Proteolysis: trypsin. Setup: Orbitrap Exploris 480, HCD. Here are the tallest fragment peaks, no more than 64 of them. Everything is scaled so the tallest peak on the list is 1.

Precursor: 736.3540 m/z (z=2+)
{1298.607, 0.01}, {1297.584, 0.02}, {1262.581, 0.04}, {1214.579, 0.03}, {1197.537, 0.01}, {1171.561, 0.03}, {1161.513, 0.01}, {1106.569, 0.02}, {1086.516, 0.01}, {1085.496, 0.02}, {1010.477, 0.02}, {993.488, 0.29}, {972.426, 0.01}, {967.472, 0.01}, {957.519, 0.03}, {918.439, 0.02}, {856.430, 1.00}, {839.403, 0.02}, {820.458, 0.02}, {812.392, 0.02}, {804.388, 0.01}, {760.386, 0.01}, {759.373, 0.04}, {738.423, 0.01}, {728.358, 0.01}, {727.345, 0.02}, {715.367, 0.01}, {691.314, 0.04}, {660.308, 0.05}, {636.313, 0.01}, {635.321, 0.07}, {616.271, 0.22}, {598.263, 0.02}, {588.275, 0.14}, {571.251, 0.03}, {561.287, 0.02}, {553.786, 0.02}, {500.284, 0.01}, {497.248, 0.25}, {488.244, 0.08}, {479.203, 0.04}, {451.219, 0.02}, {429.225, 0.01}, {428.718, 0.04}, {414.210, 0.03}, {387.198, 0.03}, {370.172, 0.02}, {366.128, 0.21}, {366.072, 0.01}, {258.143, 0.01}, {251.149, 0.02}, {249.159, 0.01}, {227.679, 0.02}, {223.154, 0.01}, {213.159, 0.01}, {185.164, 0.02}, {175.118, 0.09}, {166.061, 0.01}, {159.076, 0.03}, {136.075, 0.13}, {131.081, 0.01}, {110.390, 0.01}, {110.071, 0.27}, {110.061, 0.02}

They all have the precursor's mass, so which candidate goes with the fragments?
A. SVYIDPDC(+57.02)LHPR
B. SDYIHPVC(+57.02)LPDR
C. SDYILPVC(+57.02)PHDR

SDYIHPVC(+57.02)LPDR, listed as B.

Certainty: very high
Peaks accounted for: 856.43 [y7]; 993.49 [y8]; 110.07 [Imm-H]; 497.25 [y8^2]; 616.27 [b5]; 366.13 [b3]; 588.28 [a5]; 136.08 [Imm-Y]; 175.12 [y1]; 488.24 [y8-H2O^2]; 635.32 [y10^2]; 660.31 [y5]; 759.37 [y6]; 428.72 [y7^2]; 414.21 [YIH internal]; 387.20 [y3]; 1106.57 [y9]; 1297.58 [b11]; 727.35 [precursor-H2O^2]; 251.15 [IH internal]; 553.79 [y9^2]; 839.40 [y7-NH3]; 370.17 [y3-NH3]; 598.26 [b5-H2O]; 812.39 [b7]; 1085.50 [b9]; 500.28 [y4]; 223.15 [IH-CO internal]; 972.43 [b8]